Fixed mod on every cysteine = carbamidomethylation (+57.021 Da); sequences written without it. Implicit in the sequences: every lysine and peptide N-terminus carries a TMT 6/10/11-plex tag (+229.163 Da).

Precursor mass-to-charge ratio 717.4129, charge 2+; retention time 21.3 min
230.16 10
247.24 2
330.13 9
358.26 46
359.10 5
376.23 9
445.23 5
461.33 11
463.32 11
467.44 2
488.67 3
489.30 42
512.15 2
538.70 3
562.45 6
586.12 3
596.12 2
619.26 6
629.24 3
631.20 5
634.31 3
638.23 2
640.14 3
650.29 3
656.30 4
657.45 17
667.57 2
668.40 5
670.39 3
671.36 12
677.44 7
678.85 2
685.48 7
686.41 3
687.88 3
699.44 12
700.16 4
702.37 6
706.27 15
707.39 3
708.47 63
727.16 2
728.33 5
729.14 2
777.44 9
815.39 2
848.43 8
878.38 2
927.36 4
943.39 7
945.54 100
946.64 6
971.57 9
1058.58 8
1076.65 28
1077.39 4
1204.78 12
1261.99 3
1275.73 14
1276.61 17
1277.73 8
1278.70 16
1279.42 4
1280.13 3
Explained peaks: 376.23: y(1)+; 463.32: y(2)+; 562.45: y(3)+; 706.27: y(5)+; 777.44: y(6)+; 848.43: y(7)+; 945.54: y(8)+; 1076.65: y(9)+; 358.26: b(1)+; 489.30: b(2)+; 657.45: b(4)+; 728.33: b(5)+; 815.39: b(6)+; 971.57: b(8)+; 445.23: y(2)-H2O+; 330.13: a(1)+; 461.33: a(2)+; 708.47: p-H2O++; 359.10: b(1)+ iso1; 707.39: y(5)+ iso1; 729.14: b(5)+ iso1; 946.64: y(8)+ iso1
ID: QMPAASGVSK, 0.99
Monoisotopic mass: 1432.8114 Da
Bonds covered: 9 of 9
Order taken from the database: none

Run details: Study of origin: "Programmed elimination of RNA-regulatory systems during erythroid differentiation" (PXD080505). Species listed for the study: Homo sapiens and Mus musculus. Sample details: material: sorted blood reticulocytes; method: TMT multiplexed, SPS-MS3 with FAIMS; fraction: BPRP fraction 08. Cleavage enzyme: trypsin. Fragmentation used: CID. The fragment scans are low resolution (about ±0.5 m/z).